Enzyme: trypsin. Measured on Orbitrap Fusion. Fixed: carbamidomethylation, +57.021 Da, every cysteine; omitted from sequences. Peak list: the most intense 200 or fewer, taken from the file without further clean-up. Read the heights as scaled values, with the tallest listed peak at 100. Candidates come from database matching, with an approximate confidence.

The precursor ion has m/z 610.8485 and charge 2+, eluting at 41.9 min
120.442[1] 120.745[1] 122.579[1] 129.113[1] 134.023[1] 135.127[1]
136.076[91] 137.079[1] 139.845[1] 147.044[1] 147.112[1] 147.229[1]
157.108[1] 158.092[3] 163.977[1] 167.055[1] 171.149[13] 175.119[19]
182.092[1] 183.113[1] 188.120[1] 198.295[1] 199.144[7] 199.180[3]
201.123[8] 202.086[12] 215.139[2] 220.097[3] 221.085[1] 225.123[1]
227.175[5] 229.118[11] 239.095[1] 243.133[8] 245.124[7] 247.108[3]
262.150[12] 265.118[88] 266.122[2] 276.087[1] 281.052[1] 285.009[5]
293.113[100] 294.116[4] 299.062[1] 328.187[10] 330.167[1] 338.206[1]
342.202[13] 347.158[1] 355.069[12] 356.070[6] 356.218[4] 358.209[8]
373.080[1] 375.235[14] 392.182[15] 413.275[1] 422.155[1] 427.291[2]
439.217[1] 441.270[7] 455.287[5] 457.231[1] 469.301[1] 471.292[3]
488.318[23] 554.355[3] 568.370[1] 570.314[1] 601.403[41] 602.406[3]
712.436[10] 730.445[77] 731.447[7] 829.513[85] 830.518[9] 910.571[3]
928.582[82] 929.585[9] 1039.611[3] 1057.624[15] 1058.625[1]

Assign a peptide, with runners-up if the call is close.
YEVVELILSR, secure, 99%

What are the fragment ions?
mz,ion
175.12,y1
262.15,y2
375.24,y3
488.32,y4
601.40,y5
730.45,y6
829.51,y7
928.58,y8
1057.62,y9
293.11,b2
392.18,b3
157.11,y1-H2O
158.09,y1-NH3
245.12,y2-NH3
358.21,y3-NH3
471.29,y4-NH3
712.44,y6-H2O
910.57,y8-H2O
1039.61,y9-H2O
265.12,a2
171.15,int(VV-CO)
183.11,int(LS-H2O)
199.14,int(VV)
199.18,int(LI-CO)
201.12,int(LS)
215.14,int(EL-CO)
225.12,int(EL-H2O)
227.18,int(LI)
229.12,int(EV)
243.13,int(EL)
328.19,int(EVV)
338.21,int(ELI-H2O)
342.20,int(VEL)
356.22,int(ELI)
427.29,int(LILS)
441.27,int(VVEL)
455.29,int(VELI)
457.23,int(EVVE)
469.30,int(ELIL)
129.11,Imm-R
136.08,Imm-Y
137.08,Imm-Y iso1
266.12,a2 iso1
294.12,b2 iso1
602.41,y5 iso1
731.45,y6 iso1
830.52,y7 iso1
929.59,y8 iso1
1058.63,y9 iso1

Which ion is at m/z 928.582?
m/z 928.582 is assigned as y8, that is, the last 8 residues (VVELILSR), charge 1+.

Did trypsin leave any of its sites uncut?
It has none.

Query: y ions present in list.
y1, y2, y3, y4, y5, y6, y7, y8 and y9.